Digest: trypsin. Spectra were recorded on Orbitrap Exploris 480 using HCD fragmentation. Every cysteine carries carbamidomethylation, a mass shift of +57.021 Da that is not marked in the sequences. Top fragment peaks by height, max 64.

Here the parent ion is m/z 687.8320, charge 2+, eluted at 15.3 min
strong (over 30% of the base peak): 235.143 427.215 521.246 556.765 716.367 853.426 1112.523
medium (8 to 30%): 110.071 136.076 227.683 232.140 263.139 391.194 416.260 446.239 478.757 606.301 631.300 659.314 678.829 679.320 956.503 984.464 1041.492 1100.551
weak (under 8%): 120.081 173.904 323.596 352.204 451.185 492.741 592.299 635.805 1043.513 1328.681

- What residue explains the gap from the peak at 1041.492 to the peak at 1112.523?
  With a residue mass of 71.037, alanine (A) matches the gap of 71.031.

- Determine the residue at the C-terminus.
  Arginine (R)

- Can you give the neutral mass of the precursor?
  1373.649 Da; that is (m/z − 1.00728) times 2.

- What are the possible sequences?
  YVAGMHGNEALGR
Confidence: firm, 99%
Other possibilities: nothing close

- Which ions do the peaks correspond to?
  110.071  imm. H
136.076  imm. Y
232.140  y2+
235.143  a2+
263.139  b2+
391.194  b4+
416.260  y4+
427.215  y8++
492.741  y9++
521.246  y10++
556.765  y11++
606.301  y12++
678.829  precursor-H2O++
679.320  precursor-NH3++
716.367  y7+
853.426  y8+
984.464  y9+
1041.492  y10+
1112.523  y11+